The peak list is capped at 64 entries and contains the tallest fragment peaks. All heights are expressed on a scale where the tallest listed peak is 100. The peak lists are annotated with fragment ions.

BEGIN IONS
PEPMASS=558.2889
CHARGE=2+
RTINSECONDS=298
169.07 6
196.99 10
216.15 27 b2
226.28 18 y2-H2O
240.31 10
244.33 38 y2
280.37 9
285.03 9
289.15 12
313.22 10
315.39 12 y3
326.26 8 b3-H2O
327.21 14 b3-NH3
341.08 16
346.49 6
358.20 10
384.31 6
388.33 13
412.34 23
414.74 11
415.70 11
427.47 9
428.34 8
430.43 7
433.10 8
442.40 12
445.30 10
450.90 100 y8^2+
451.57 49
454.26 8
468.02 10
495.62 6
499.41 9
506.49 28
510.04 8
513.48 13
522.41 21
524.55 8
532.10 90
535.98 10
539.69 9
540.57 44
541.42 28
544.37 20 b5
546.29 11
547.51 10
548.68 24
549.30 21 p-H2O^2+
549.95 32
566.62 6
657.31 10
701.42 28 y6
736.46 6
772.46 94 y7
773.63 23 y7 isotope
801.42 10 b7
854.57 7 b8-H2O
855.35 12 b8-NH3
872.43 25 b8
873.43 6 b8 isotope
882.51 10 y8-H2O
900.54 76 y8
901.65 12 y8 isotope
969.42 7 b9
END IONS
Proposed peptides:
  SQKAEQEAPK 99%
Monoisotopic mass: 1114.5619 Da
Backbone bonds with an ion: 7 of 9
Protein match: NAD(P) transhydrogenase, mitochondrial (CGI_10012611, K1QU53)
Taxon: Magallana gigas
Measured neutral mass: 1114.563 Da
Residues whose order the peaks leave open: S1-Q2, Q6-E7

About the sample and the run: The sample was prepared from Magallana gigas. Recorded for this sample: material: gill mitochondria. Digest: trypsin. The experiment used CID for fragmentation. Fragment m/z values are accurate only to about 0.5.